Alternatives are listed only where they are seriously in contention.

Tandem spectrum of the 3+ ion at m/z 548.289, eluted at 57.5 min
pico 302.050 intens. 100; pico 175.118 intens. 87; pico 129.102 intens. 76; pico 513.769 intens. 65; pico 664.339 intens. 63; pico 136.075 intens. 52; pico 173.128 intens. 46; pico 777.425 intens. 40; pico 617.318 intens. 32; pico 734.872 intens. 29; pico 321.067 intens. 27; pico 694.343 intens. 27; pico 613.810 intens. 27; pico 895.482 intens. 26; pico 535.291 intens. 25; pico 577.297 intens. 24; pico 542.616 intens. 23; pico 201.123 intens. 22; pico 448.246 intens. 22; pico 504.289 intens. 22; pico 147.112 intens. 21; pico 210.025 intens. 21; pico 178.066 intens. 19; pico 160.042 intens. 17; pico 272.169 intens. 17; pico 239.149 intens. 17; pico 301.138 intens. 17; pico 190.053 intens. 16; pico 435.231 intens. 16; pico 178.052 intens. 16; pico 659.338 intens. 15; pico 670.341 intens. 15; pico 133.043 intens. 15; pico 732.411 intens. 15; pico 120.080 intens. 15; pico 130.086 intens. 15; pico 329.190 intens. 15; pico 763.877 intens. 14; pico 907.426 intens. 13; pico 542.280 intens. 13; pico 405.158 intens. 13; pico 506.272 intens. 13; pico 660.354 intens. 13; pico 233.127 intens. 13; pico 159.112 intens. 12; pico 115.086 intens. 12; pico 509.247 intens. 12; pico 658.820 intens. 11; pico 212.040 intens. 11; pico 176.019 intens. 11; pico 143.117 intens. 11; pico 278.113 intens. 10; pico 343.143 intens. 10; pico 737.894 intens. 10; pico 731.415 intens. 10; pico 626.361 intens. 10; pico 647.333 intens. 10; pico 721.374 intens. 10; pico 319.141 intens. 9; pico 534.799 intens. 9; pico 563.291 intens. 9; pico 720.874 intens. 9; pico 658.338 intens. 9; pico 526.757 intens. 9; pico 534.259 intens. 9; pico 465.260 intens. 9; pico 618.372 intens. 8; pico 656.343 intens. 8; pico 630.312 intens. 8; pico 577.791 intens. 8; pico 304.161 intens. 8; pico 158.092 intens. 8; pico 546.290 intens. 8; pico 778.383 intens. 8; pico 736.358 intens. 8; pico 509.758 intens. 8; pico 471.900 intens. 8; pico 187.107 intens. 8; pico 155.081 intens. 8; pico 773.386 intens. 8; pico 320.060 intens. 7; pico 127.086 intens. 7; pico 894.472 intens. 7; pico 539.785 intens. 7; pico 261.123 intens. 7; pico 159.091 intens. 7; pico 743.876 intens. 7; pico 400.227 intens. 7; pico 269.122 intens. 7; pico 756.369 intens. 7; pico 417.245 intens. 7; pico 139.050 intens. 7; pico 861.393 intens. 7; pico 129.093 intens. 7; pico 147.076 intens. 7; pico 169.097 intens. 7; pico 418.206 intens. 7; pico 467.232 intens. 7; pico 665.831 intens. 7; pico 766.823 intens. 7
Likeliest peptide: VRQLEREN[Deamidated]AELER
Assignment confidence: firm
Modified residues: deamidation on N8
Theoretical neutral mass: 1641.8434 Da
Intensity explained: 25%
Observed mass: 1641.845 Da
Marked peaks: y1 175.118, b8^2+ 513.769, y5 617.318, b12^2+ 734.872, y11^2+ 694.343, b10^2+ 613.810, parent-17^3+ 542.616, b2-17 239.149, b2-17^2+ 120.080, y12-17^2+ 763.877, parent-18^3+ 542.280, y8^2+ 509.247, b5 626.361, y10^2+ 630.312, y2 304.161, y1-17 158.092, y4 546.290, b7-17 894.472, y3 417.245, y7 861.393

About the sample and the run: The study's record names Homo sapiens and Mus musculus. The protein sample was treated with trypsin for digestion. Measured on Q Exactive.